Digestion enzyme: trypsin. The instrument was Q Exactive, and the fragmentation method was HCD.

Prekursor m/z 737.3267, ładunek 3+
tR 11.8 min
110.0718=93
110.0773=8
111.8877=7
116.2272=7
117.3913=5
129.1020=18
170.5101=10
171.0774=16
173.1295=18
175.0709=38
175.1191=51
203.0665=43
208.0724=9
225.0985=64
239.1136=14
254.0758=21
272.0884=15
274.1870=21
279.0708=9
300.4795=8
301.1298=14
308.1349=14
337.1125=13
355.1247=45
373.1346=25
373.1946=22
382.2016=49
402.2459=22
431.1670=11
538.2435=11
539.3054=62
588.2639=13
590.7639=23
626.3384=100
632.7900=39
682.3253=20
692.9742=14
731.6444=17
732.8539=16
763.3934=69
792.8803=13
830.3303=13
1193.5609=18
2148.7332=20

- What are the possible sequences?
  DSSTMSHTVAGGGSGDHSHQVR, high

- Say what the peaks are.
  - imm. H, 110.0718
- a2, 175.0709
- y1, 175.1191
- b2, 203.0665
- internal SH, 225.0985
- internal HT, 239.1136
- b3-H2O, 272.0884
- y2, 274.1870
- b4-H2O, 373.1346
- y6-H2O 2+, 373.1946
- y6 2+, 382.2016
- y3, 402.2459
- y4, 539.3054
- y12-H2O 2+, 588.2639
- y5, 626.3384
- y13 2+, 632.7900
- y14 2+, 682.3253
- p-NH3 3+, 731.6444
- y15 2+, 732.8539
- y6, 763.3934

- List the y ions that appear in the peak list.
  y1, y2, y3, y4, y5, y6, y13, y14 and y15.